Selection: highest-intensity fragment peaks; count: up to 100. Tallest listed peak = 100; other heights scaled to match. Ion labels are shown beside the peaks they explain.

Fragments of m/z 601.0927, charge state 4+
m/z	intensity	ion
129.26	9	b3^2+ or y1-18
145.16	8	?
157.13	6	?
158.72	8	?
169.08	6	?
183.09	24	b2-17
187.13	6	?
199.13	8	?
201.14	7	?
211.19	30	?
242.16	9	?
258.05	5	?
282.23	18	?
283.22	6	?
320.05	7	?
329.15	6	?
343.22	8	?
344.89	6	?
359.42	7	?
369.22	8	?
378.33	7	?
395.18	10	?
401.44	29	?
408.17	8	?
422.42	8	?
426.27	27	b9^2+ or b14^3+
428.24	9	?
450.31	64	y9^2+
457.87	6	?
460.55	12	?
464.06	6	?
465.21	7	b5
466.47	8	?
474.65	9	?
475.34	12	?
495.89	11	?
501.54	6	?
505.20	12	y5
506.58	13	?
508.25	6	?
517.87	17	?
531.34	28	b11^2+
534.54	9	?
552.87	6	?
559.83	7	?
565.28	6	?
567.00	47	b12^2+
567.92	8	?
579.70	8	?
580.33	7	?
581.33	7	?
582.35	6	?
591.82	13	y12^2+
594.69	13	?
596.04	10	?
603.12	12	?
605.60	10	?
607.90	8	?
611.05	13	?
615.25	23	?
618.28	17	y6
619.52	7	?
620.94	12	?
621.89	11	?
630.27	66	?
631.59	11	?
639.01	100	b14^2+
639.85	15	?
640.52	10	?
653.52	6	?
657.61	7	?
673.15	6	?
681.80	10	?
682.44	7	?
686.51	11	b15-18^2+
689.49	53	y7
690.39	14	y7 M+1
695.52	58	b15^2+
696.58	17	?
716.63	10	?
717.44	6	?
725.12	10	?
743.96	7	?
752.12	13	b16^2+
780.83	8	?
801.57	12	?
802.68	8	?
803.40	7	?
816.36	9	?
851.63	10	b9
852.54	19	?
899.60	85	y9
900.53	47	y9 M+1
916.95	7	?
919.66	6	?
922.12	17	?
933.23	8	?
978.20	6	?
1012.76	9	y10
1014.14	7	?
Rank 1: KAGHAGTLDPLASGILPIALGEATK (0.99)
Mods: none
Chemical formula: C107H181N29O33
Mass error: +1.7 ppm
Explained intensity: 44%
Protein's organism: Methylorubrum extorquens
Observed mass: 2400.342 Da
Order taken from the database: K1-A5, G6-D9, P10-L11, P17-I18, G21-K25

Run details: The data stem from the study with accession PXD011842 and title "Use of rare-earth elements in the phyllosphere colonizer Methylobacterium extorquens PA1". The sample was taken from Methylorubrum extorquens PA1. Recorded for this sample: strain: PA1; material: bacterial cells. Digested with trypsin. Measured on Orbitrap Fusion (HCD). Fragments were measured at unit resolution, so match them within 0.5 m/z.